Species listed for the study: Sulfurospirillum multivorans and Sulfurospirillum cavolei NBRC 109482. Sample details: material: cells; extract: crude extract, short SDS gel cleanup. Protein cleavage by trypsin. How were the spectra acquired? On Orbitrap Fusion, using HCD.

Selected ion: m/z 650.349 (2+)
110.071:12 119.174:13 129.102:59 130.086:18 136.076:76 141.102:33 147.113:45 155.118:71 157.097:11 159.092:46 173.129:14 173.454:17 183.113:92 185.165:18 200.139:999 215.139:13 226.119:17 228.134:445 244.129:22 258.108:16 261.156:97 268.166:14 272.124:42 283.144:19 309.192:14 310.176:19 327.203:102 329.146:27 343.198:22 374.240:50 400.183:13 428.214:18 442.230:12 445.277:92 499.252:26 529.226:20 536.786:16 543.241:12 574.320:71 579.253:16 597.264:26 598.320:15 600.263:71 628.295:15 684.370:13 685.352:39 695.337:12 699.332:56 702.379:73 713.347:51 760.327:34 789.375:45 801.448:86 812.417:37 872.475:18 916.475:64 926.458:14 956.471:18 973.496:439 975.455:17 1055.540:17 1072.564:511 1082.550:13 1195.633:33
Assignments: y1-H2O = 129.10, y1-NH3 = 130.09, y1 = 147.11, internal VG = 157.10, a2 = 200.14, b2 = 228.13, y2-NH3 = 244.13, internal QE = 258.11, y2 = 261.16, internal VGD = 272.12, b3-H2O = 309.19, b3-NH3 = 310.18, b3 = 327.20, internal QEA = 329.15, y3 = 374.24, internal GDVQ = 400.18, internal VQEA = 428.21, internal QEAI = 442.23, y4 = 445.28, b5 = 499.25, y10 2+ = 536.79, y5 = 574.32, b6 = 598.32, y6-H2O = 684.37, y6-NH3 = 685.35, y6 = 702.38, y7 = 801.45, y8 = 916.48, b9 = 926.46, y9-NH3 = 956.47, y9 = 973.50, y10-NH3 = 1055.54, y10 = 1072.56
Sequences that fit:
1. NIVGDVQEAINK | 99%
Mods: none | Chemical formula: C55H94N16O20 | Calculated monoisotopic mass: 1298.6830 Da | Explained intensity: 79% | Backbone bonds with an ion: 10 of 11 | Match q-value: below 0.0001
Likely also present: HDSGSIYITWGGDDNAIK (3+), giving b6 = 597.26, b7 = 760.33, y8 = 789.38, y9 = 975.46